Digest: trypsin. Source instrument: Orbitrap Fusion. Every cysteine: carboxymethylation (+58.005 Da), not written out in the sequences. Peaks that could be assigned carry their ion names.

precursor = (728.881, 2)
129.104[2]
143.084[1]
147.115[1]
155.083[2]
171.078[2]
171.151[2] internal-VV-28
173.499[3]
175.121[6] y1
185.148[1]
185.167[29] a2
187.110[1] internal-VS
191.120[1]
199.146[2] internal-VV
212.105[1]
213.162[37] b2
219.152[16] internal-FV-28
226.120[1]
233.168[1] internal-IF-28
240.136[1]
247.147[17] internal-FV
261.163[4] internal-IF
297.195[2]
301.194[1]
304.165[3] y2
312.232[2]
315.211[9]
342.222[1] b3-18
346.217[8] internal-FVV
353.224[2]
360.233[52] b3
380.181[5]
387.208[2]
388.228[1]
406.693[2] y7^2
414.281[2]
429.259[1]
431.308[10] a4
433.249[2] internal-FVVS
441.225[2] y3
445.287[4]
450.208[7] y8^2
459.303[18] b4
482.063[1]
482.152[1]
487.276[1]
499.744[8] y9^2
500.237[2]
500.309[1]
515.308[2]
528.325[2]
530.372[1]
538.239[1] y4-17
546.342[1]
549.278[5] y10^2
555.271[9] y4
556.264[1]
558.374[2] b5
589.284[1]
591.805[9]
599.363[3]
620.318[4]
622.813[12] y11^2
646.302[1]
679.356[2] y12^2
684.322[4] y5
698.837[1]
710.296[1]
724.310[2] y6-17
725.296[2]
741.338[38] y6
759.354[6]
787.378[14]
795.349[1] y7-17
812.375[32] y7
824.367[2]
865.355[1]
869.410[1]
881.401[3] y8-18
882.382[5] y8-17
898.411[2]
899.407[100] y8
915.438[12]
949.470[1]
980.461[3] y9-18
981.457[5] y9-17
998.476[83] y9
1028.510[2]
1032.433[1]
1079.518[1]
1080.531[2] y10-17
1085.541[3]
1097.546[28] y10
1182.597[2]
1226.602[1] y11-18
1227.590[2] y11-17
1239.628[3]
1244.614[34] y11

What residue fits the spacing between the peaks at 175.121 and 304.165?
A gap of 129.044 fits glutamate (E), residue mass 129.043.

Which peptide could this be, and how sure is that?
{"VIFVVSAGENHER": 0.99}

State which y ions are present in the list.
y1, y2, y3, y4, y5, y6, y7, y8, y9, y10, y11 and y12.

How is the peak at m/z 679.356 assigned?
At m/z 679.356 the ion is y12^2, which denotes the last 12 residues (IFVVSAGENHER), charge 2+.

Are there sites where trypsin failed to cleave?
Zero.